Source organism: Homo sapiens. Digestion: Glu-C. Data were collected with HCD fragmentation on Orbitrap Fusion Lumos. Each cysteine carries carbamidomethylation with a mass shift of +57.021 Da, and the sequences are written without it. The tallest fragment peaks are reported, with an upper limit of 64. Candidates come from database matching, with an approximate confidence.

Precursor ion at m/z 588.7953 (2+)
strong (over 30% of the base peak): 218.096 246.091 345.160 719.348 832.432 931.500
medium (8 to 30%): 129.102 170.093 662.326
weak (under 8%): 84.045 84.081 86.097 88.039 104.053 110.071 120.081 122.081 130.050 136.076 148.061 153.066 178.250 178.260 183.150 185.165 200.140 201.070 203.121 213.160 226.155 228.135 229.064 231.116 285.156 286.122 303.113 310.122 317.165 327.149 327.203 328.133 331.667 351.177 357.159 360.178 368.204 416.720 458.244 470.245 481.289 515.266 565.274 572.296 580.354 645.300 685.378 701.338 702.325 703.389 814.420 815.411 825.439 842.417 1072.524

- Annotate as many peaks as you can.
  - imm(E-H2O), 84.045
- imm(L/I), 86.097
- imm(M), 104.053
- imm(F), 120.081
- y_1-H2O, 130.050
- y_1, 148.061
- internal VL-CO, 185.165
- internal MV-CO, 203.121
- internal VL, 213.160
- a_2, 218.096
- b_2-NH3, 229.064
- internal MV, 231.116
- b_2, 246.091
- a_3, 317.165
- b_3-H2O, 327.149
- b_3-NH3, 328.133
- y_6^2+, 331.667
- b_3, 345.160
- y_7^2+, 360.178
- internal GPGR, 368.204
- y_8^2+, 416.720
- b_4, 458.244
- b_5, 515.266
- y_5, 565.274
- y_6-NH3, 645.300
- y_6, 662.326
- y_7-H2O, 701.338
- y_7-NH3, 702.325
- y_7, 719.348
- y_8-H2O, 814.420
- y_8-NH3, 815.411
- b_8, 825.439
- y_8, 832.432
- y_9, 931.500

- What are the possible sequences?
  1. NMVLGPGRGFE: 0.99

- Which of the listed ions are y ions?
  y1, y5, y6, y7, y8 and y9.

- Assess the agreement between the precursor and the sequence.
  Since the calculated m/z is 588.7951, the error works out to +0.3 ppm.